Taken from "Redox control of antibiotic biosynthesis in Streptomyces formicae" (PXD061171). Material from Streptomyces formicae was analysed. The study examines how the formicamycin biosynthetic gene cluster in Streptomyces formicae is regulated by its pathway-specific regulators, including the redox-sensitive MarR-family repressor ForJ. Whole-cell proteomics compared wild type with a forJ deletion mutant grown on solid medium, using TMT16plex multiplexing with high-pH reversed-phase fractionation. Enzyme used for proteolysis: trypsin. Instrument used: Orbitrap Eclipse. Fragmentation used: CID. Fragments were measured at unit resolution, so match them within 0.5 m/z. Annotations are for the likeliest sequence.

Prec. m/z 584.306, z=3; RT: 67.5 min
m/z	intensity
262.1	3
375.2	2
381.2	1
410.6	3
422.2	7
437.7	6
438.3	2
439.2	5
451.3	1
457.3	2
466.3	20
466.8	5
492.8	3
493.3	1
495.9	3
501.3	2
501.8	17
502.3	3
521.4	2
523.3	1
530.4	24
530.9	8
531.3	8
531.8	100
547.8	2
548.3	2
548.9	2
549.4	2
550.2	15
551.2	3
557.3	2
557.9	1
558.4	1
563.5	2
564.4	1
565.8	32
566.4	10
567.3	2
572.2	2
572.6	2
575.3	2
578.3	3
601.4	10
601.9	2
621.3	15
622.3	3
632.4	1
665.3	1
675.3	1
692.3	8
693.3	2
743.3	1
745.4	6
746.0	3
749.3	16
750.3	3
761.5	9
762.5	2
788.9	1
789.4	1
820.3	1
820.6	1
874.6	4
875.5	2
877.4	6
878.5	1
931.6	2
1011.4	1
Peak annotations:
- 262.1: y2
- 422.2: y3
- 550.2: y4
- 621.3: y5
- 692.3: y6
- 749.3: y7
- 410.6: y8^2
- 877.4: y9
- 439.2: y9^2
- 495.9: y10^2
- 761.5: b4
- 874.6: b5
- 466.3: b6^2
- 501.8: b7^2
- 530.4: b8^2
- 565.8: b9^2
- 601.4: b10^2
- 745.4: b12^2
- 492.8: b7-H2O^2
- 578.3: precursor-H2O^3
- 551.2: y4 M+1
- 622.3: y5 M+1
- 693.3: y6 M+1
- 750.3: y7 M+1
- 762.5: b4 M+1
- 875.5: b5 M+1
- 878.5: y9 M+1
Best candidate: (+304.21)-DVLEIGAGAAQC(+57.02)SR
How sure: 99%
PTMs: a TMTpro tag on the N-terminus and carbamidomethylation on C12; Molecular formula: C66[13C]7H124N20[15N]2O25S; Monoisotopic mass: 1749.9004 Da; Bonds covered: 9 of 13; Source protein: SAM-dependent methyltransferase (KY5_1953, A0A291Q5F5); Protein positions: 78-91; Precursor neutral mass: 1749.896 Da; Residues the ladder does not order: D1-E4, S13-R14